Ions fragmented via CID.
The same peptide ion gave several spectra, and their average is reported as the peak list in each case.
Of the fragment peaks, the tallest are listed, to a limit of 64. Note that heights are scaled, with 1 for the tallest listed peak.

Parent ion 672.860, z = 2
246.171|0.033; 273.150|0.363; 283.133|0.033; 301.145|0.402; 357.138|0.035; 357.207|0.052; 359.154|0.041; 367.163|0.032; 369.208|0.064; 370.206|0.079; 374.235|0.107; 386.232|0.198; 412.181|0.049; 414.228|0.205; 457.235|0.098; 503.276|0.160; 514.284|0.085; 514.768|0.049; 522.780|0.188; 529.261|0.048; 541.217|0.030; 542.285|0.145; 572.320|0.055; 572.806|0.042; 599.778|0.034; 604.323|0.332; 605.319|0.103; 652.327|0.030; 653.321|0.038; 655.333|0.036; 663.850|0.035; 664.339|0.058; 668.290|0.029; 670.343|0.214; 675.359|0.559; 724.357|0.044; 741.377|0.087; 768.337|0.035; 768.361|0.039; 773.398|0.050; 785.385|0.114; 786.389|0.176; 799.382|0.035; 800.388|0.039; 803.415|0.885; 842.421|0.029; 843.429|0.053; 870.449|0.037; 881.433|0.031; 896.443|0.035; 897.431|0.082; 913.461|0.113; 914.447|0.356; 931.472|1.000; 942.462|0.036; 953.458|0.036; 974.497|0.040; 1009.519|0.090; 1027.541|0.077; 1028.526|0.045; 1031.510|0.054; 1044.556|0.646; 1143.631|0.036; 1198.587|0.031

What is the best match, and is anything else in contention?
  SGGVIQQATEQVK (confidence 99%)

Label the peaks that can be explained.
- 273.150: a(4)
- 283.133: b(4)-H2O
- 301.145: b(4)
- 357.207: y(3)-NH3
- 359.154: int TEQ
- 370.206: int IQQ
- 374.235: y(3)
- 386.232: a(5)
- 414.228: b(5)
- 457.235: y(8)-H2O++
- 503.276: y(4)
- 514.284: a(6)
- 522.780: y(9)++
- 542.285: b(6)
- 572.320: y(10)++
- 604.323: y(5)
- 605.319: y(5) iso1
- 652.327: b(7)-H2O
- 653.321: b(7)-NH3
- 663.850: precursor-H2O++
- 664.339: precursor-NH3++
- 670.343: b(7)
- 675.359: y(6)
- 724.357: b(8)-NH3
- 741.377: b(8)
- 786.389: y(7)-NH3
- 803.415: y(7)
- 842.421: b(9)
- 913.461: y(8)-H2O
- 914.447: y(8)-NH3
- 931.472: y(8)
- 953.458: b(10)-H2O
- 1027.541: y(9)-NH3
- 1044.556: y(9)
- 1143.631: y(10)
- 1198.587: b(12)

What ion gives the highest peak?
Identity of m/z 931.472: y(8) - the last 8 residues (QQATEQVK), charge 1+.

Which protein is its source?
Late embryogenesis abundant protein, group 3 (MGL3, Q42376), residues 165 to 177.

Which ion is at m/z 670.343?
m/z 670.343 is b(7): the first 7 residues (SGGVIQQ), charge 1+.

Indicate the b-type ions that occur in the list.
b4, b5, b6, b7, b8, b9 and b12.